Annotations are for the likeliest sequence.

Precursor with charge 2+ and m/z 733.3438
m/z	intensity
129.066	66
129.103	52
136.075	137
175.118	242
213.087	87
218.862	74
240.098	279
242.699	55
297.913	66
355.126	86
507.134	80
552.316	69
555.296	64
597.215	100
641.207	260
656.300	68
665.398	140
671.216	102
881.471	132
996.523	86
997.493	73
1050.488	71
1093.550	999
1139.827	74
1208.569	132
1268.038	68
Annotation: 136.075 imm(Y); 175.118 y1; 213.087 int DP; 240.098 b2-H2O; 355.126 b3-H2O; 552.316 y4; 665.398 y5; 881.471 y7; 1093.550 y9; 1208.569 y10
Proposed sequence: EQDPDTDLTYLR
Probability correct: 0.99
Mods: none
Monoisotopic mass: 1464.6733 Da
Explained intensity: 63%
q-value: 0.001
Neutral mass: 1464.673 Da

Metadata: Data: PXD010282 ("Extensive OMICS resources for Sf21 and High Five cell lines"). Species in the dataset: Spodoptera frugiperda and Trichoplusia ni. The sample: strain: High Five; material: cells; extract: tryptic peptides, high pH reversed-phase prefractionated; method: MaxQuant Andromeda peak list, HCD FTMS. Digestion enzyme: trypsin. The software merged each recognised isotope cluster into one peak at charge 1.